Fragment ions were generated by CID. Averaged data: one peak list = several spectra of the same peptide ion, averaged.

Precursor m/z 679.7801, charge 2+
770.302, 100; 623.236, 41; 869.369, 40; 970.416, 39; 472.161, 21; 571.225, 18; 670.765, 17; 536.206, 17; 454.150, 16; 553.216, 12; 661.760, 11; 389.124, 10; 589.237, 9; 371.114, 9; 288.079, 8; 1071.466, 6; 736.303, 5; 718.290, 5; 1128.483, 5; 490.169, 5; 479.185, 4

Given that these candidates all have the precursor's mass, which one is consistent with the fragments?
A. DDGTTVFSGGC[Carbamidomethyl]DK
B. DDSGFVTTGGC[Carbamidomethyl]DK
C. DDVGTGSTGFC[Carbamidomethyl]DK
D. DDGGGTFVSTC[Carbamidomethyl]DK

The peptide is DDGTTVFSGGC[Carbamidomethyl]DK (A).

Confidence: very strong
Labelled peaks:
479.185,y4
536.206,y5
623.236,y6
770.302,y7
869.369,y8
970.416,y9
1071.466,y10
1128.483,y11
288.079,b3
389.124,b4
490.169,b5
589.237,b6
736.303,b7
371.114,b4-H2O
472.161,b5-H2O
571.225,b6-H2O
718.290,b7-H2O
670.765,precursor-H2O²⁺